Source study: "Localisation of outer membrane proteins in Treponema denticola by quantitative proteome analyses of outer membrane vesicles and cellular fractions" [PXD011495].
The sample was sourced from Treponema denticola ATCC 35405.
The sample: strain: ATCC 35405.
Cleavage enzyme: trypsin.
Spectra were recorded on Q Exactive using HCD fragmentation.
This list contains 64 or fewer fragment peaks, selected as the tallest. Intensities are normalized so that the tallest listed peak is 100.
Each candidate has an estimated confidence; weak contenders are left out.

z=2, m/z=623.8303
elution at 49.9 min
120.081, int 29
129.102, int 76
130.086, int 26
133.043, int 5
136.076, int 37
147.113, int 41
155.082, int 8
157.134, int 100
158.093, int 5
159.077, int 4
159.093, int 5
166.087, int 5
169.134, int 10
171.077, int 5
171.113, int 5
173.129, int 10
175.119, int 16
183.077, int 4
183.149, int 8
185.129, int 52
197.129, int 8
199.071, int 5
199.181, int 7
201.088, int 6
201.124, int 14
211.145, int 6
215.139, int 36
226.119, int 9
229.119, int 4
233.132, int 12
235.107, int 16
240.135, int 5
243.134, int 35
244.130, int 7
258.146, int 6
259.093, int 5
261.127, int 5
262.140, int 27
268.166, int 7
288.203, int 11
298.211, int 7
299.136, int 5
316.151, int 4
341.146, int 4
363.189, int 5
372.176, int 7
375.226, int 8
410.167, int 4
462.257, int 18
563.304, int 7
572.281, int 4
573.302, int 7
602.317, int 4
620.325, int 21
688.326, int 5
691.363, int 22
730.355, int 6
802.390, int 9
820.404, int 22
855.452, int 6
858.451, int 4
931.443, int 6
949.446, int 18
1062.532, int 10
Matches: {"AILEQ(deam)AGTSIDK": 0.99}
PTMs: deamidation on Q5 | Elemental formula: C53H91N13O21 | Mass error: +0.6 ppm | Matched intensity: 68% | Protein: Endoribonuclease L-PSP, putative (TDE_2069, Q73KZ8) | Protein positions: 59-70 | Taxon: Treponema denticola | Observed mass: 1245.646 Da | Stretches of unproven order: A1-I2
Marked peaks: y1-H2O 129.102, y1-NH3 130.086, y1 147.113, a2 157.134, int(GT) 159.077, int(SI-CO) 173.129, b2 185.129, int(Q(deam)A) 201.088, int(SI) 201.124, int(LE-CO) 215.139, int(ID) 229.119, int(LE) 243.134, y2-H2O 244.130, int(EQ(deam)) 259.093, y2 262.140, b3 298.211, int(SID) 316.151, int(LEQ(deam)) 372.176, y3 375.226, y4 462.257, y5 563.304, y6-H2O 602.317, y6 620.325, y7 691.363, y8-H2O 802.390, y8 820.404, y9-H2O 931.443, y9 949.446, y10 1062.532